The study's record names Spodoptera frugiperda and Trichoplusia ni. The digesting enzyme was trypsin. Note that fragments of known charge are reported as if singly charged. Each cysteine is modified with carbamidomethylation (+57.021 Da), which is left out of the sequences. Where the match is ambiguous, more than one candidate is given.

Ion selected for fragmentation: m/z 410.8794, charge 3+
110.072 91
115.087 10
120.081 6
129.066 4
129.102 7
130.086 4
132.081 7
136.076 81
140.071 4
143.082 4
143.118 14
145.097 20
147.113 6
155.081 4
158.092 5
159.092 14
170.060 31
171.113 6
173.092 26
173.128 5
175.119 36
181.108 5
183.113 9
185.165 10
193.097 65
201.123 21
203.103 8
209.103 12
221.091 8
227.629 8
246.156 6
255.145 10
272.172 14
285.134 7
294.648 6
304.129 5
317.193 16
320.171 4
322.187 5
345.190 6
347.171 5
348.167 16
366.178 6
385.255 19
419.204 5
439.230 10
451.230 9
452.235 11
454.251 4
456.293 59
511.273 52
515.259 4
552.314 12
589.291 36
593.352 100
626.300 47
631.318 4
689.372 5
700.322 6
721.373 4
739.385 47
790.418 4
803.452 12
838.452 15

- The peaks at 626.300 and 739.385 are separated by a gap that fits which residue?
  The spacing comes out at 113.085. That corresponds to leucine or isoleucine (L/I), residue mass 113.084.

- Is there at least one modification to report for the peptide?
  No, none.

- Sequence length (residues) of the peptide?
  Peptide length = 12 residues.

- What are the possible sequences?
  1. GYTAVLDGHAAR	99%

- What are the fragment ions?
  Imm-H = 110.07 | int. AA-CO = 115.09 | Imm-Y = 136.08 | int. AA = 143.08 | int. AV-CO = 143.12 | int. TA-CO = 145.10 | int. TA-H2O = 155.08 | y1-NH3 = 158.09 | int. AV = 171.11 | int. TA = 173.09 | y1 = 175.12 | int. HA-CO = 181.11 | a2 = 193.10 | int. HA = 209.10 | b2 = 221.09 | y4++ = 227.63 | y2 = 246.16 | b3-H2O = 304.13 | y3 = 317.19 | y4 = 454.25 | y5 = 511.27 | y6 = 626.30 | y7-H2O = 721.37 | y7 = 739.39 | y8 = 838.45

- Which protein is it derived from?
  Aminopeptidase W07G4.4 (LOC118270812, A0A9R0D6R2, Spodoptera frugiperda), residues 389 to 400.